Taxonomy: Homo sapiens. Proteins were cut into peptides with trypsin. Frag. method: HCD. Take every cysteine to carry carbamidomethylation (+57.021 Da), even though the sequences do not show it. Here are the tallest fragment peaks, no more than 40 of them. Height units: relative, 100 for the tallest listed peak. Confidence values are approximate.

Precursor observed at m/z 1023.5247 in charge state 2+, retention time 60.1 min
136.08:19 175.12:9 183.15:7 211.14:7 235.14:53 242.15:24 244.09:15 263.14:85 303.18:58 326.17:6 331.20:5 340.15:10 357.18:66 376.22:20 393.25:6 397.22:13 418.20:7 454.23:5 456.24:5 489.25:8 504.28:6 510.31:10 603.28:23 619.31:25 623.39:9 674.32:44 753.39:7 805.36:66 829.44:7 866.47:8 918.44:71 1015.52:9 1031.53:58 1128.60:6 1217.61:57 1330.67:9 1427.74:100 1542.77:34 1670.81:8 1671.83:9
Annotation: 175.12 y(1) +R, 303.18 y(2) +Q, 418.20 y(3) +D, 603.28 y(5) +NA, 674.32 y(6) +A, 805.36 y(7) +M, 918.44 y(8) +L, 1031.53 y(9) +L, 1217.61 y(10) +W, 1427.74 y(12) +PI, 1542.77 y(13) +D, 1670.81 y(14) +Q, 263.14 b(2) +YV, 376.22 b(3) +L, 504.28 b(4) +Q, 619.31 b(5) +D, 829.44 b(7) +PI, 1015.52 b(8) +W, 1128.60 b(9) +L, 235.14 a(2), 183.15 internal-PI-CO, 211.14 internal-PI, 242.15 internal-LQ, 244.09 internal-QD, 326.17 internal-DPI, 357.18 internal-LQD, 397.22 internal-PIW, 454.23 internal-LQDP, 456.24 internal-VLQD, 510.31 internal-PIWL, 623.39 internal-PIWLL, 136.08 Y immonium
Peptide: YVLQDPIWLLMANADQR
Assignment confidence: confident, 99%
Other candidates: none in contention
Formula: C93H144N24O26S | Share of listed intensity explained: 94% | Bond coverage: 13 of 16 | From protein: Period circadian protein homolog 1 (PER1, O15534) | Location: 1124-1140 | Species: Homo sapiens | Measured neutral mass: 2045.035 Da